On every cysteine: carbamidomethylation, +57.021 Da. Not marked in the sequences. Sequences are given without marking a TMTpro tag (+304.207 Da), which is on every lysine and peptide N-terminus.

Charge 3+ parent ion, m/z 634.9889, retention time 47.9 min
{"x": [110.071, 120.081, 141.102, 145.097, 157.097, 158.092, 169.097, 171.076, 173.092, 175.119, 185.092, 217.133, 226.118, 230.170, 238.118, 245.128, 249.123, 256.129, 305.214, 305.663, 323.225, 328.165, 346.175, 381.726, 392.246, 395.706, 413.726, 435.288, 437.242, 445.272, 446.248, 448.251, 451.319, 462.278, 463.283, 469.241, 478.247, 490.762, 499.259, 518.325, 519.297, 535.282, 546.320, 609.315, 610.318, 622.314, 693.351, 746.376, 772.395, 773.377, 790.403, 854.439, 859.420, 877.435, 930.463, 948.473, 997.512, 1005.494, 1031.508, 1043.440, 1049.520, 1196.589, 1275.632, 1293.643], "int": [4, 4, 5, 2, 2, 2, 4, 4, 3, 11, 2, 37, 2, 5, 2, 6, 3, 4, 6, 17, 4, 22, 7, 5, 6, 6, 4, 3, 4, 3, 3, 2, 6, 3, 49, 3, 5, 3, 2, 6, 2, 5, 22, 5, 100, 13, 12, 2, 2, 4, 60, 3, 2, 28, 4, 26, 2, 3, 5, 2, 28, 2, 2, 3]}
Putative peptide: SAM[+15.9949]PFTASPASSTTAR
Chance of being right: 99%
PTMs: oxidation on M3 | Bonds covered: 13 of 15 | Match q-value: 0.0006 | Protein: PDZ and LIM domain protein 1 (PDLIM1, O00151) | Residues: 123-138 | Taxon: Homo sapiens | Neutral mass: 1901.945 Da
Peak assignments:
175.119: y1 +R
448.251: y4 +TTA
535.282: y5 +S
622.314: y6 +S
693.351: y7 +A
790.403: y8 +P
395.706: y8(2+)
877.435: y9 +S
948.473: y10 +A
1049.520: y11 +T
1196.589: y12 +F
1293.643: y13 +P
392.246: b1 +S
463.283: b2 +A
610.318: b3 +M[+15.9949]
854.439: b5 +PF
158.092: y1-NH3
772.395: y8-H2O
773.377: y8-NH3
859.420: y9-H2O
930.463: y10-H2O
1031.508: y11-H2O
1275.632: y13-H2O
445.272: b2-H2O
546.320: b3-CH4SO
435.288: a2
141.102: PA-CO internal
145.097: TA-CO internal
157.097: SP-CO internal
169.097: PA internal
173.092: TA internal
185.092: SP internal
217.133: PF-CO internal
238.118: ASP-H2O internal
245.128: PF internal
249.123: FT internal
256.129: ASP internal
328.165: PFT-H2O internal
346.175: PFT internal
120.081: Imm-F
305.214: cleaved tag

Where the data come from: Source species: Homo sapiens. Enzymatic digestion was performed using trypsin. Spectra were acquired by HCD fragmentation; the instrument was Orbitrap Exploris 480.